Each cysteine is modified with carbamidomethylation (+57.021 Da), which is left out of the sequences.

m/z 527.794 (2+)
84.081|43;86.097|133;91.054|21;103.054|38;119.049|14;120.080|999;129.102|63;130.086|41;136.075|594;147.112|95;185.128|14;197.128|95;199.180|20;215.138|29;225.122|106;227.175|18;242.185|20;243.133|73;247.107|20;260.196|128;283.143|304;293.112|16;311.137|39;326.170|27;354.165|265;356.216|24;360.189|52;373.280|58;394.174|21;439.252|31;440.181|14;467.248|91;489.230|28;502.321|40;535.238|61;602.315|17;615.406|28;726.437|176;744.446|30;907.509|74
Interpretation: FYT(fo)IEILK
Chance of being right: 90%
Modifications: formylation on T3
Molecular formula: C52H79N9O14
Monoisotopic mass: 1053.5746 Da
Share of listed intensity explained: 82%
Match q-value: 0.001
Protein: Prolactin-inducible protein (PIP, P12273)
Protein positions: 137-144
Organism: Homo sapiens
Precursor neutral mass: 1053.573 Da
Explained peaks: 84.08 (K-NH3 immonium), 86.10 (L/I immonium), 120.08 (F immonium), 129.10 (y1-H2O), 130.09 (y1-NH3), 136.08 (Y immonium), 147.11 (y1), 199.18 (int IL-CO), 215.14 (int T(fo)I-CO), 225.12 (int T(fo)I-H2O), 227.18 (int IL), 242.19 (y2-H2O), 243.13 (int T(fo)I), 260.20 (y2), 283.14 (a2), 293.11 (int YT(fo)), 311.14 (b2), 356.22 (int IEI), 373.28 (y3), 440.18 (b3), 502.32 (y4), 535.24 (int YT(fo)IE), 615.41 (y5), 726.44 (y6-H2O), 744.45 (y6), 907.51 (y7)

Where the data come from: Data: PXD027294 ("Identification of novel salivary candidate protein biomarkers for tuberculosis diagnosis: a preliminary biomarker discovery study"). Organism of origin: Homo sapiens. Saliva from people presenting with symptoms suggestive of tuberculosis was profiled by label-free shotgun proteomics to find candidate diagnostic protein biomarkers. Eleven confirmed TB cases were age-matched with eleven patients with other respiratory diseases, and pooled TB and non-TB samples were also run. Sample details: material: saliva. Enzyme used for proteolysis: trypsin. These are HCD spectra acquired on Q Exactive.